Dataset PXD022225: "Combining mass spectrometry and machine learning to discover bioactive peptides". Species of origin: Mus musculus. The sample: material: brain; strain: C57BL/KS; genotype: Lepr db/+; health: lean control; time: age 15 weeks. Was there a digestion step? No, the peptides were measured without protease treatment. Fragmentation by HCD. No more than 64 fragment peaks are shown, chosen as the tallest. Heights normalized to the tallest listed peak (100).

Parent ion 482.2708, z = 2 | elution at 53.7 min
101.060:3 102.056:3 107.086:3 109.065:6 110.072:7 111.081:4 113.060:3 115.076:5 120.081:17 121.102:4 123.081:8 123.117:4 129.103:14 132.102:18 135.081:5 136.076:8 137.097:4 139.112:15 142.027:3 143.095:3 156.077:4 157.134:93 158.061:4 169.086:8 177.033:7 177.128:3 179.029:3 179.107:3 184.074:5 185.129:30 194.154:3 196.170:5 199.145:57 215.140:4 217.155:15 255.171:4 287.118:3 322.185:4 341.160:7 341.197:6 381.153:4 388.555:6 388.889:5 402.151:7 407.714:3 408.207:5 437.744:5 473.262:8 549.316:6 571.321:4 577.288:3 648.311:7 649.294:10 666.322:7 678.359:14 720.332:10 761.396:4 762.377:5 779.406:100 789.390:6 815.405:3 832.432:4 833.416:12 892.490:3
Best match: ALTERFNL
Match probability: 0.99
Elemental formula: C43H70N12O13; Precursor error: +8.8 ppm; Bond coverage: 6 of 7; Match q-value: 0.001; Precursor neutral mass: 962.527 Da
Identified fragments: 132.102 [y1], 549.316 [y4], 678.359 [y5], 779.406 [y6], 892.490 [y7], 185.129 [b2], 571.321 [b5], 832.432 [b7], 761.396 [y6-H2O], 762.377 [y6-NH3], 437.744 [y7-H2O++], 815.405 [b7-NH3], 407.714 [b7-H2O++], 408.207 [b7-NH3++], 157.134 [a2], 473.262 [p-H2O++], 215.140 [LT internal], 102.056 [Imm-E], 120.081 [Imm-F]